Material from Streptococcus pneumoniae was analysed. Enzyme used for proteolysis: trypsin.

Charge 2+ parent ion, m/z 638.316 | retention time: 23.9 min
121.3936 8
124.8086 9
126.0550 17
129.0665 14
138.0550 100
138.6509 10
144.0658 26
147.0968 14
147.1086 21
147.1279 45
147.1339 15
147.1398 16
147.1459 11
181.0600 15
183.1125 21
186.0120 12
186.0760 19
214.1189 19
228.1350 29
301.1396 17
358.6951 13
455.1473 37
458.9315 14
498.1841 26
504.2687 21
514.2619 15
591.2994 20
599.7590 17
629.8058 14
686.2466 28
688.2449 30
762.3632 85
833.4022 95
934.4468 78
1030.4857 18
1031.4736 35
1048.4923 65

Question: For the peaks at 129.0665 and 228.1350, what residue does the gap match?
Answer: Difference 99.0685, in line with valine (V) (residue mass 99.0684).

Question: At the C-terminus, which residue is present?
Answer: Lysine, K.

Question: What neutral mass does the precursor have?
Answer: Taking the proton mass 1.00728 off the m/z and then multiplying by 2 gives 1274.617 Da.

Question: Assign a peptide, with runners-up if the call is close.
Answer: GAVNTAGNSVEEK
Match probability: 99%
Competing matches: -

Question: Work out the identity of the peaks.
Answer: b(2) at 129.0665, internal VN at 214.1189, b(3) at 228.1350, y(4) at 504.2687, b(6) at 514.2619, y(5) at 591.2994, p-NH3++ at 629.8058, y(7) at 762.3632, y(8) at 833.4022, y(9) at 934.4468, y(10)-H2O at 1030.4857, y(10)-NH3 at 1031.4736, y(10) at 1048.4923

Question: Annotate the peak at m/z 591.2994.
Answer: Peak at m/z 591.2994, assigned y(5): the last 5 residues (SVEEK), charge 1+.

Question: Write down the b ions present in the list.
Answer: b2, b3 and b6.